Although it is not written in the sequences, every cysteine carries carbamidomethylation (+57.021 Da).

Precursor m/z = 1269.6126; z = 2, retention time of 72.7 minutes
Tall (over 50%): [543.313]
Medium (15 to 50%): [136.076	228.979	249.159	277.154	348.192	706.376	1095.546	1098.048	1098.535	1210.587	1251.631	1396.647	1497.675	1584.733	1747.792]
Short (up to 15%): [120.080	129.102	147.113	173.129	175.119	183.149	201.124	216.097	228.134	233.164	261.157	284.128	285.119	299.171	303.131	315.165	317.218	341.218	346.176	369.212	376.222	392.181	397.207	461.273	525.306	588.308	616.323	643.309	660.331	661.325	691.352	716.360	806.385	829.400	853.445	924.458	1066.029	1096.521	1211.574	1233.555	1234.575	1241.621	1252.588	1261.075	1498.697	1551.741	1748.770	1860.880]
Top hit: IYVTNSLYSTWDNQFYPEGLK (high)
Modifications: none
Formula: C119H168N26O36
Error: -0.3 ppm
Cleavages seen: 12 of 20
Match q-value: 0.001
Precursor neutral mass: 2537.211 Da
Residues the ladder does not order: I1-Y2, T4-S6, S9-T10, W11-D12, N13-Q14, P17-E18, G19-L20
Marked peaks:
* 120.080 = immonium F
* 129.102 = y1-H2O
* 136.076 = immonium Y
* 147.113 = y1
* 173.129 = internal-VT-CO
* 201.124 = internal-VT
* 216.097 = internal-TN
* 249.159 = a2
* 277.154 = b2
* 285.119 = internal-TNS-H2O
* 303.131 = internal-TNS
* 315.165 = internal-VTN
* 317.218 = y3
* 376.222 = b3
* 397.207 = internal-PEGL
* 525.306 = y5-H2O
* 543.313 = y5
* 660.331 = b6-H2O
* 661.325 = b6-NH3
* 706.376 = y6
* 853.445 = y7
* 1095.546 = y9
* 1396.647 = y11
* 1584.733 = y13
* 1747.792 = y14
* 1860.880 = y15

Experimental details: Recorded for this sample: organism: Metallosphaera javensis and Candidatus Micrarchaeota ARM-1; material: whole cells; treatment: co-culture with symbiont ARM-1. For digestion, trypsin was used. Fragmentation: HCD; instrument: Orbitrap Exploris 480.